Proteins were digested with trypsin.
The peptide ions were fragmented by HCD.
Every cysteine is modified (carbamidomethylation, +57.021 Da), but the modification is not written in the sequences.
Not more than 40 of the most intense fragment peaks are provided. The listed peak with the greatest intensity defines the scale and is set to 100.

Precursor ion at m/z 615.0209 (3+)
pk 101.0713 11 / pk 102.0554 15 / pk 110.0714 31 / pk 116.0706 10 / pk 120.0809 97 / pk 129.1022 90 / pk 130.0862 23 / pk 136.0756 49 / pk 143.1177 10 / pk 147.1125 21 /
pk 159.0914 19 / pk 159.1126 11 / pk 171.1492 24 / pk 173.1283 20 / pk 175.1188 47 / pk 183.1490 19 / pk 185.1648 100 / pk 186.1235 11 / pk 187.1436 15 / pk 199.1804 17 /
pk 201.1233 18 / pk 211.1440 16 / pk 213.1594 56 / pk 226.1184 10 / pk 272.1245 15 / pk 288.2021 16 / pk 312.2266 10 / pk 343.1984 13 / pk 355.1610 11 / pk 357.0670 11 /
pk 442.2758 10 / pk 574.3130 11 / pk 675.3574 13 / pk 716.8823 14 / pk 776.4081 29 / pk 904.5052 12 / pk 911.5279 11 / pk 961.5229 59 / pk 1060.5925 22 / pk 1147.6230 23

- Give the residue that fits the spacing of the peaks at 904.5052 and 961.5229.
  The interval measures 57.0177 and matches glycine (G), residue mass 57.0215.

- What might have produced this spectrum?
  - VIVVGDLSVGKTCLINR	firm

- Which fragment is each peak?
  y(1) 175.1188, y(5) 675.3574, y(6) 776.4081, y(7) 904.5052, y(8) 961.5229, y(9) 1060.5925, y(10) 1147.6230, y(10)++ 574.3130, y(13)++ 716.8823, b(2) 213.1594, b(3) 312.2266, a(2) 185.1648, VGD internal 272.1245